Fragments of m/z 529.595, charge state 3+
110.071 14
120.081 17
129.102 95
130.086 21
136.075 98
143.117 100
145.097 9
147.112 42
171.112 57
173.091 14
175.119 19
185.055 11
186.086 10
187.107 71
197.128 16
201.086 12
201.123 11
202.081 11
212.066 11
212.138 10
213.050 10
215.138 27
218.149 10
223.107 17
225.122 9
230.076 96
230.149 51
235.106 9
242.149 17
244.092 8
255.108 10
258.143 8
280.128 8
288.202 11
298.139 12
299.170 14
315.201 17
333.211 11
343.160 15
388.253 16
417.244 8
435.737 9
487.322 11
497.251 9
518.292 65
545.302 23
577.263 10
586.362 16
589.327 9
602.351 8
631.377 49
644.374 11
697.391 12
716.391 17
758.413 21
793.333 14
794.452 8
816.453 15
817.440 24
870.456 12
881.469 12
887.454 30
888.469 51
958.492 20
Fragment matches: Y immonium 136.075, y1-H2O 129.102, y5 518.292, y6 631.377, y1 147.112, y1-NH3 130.086, y3-H2O 315.201, int(LGQ) 299.170, b7 793.333, y8 881.469, y3 333.211, b5 577.263, b2-CH4SO 212.138, y9-NH3²⁺ 497.251, b5-H2O²⁺ 280.128
Best candidate: M[+15.9949]KETAESYLGQSVK, probability 0.99
PTMs: oxidation on M1
Chemical formula: C67H111N17O25S
Monoisotopic mass: 1585.7658 Da
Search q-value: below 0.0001
Protein's organism: Danio rerio
Observed mass: 1585.763 Da

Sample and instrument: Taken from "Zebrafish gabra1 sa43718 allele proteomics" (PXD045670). Sample species: Danio rerio. TCA precipitation, PreOmics iST tryptic digestion, C18 nanoLC (180 min gradient), Q Exactive Plus DDA top10 positive mode, label-free spectral counts. Recorded for this sample: material: whole brain homogenate. Enzymatic digestion was performed using trypsin.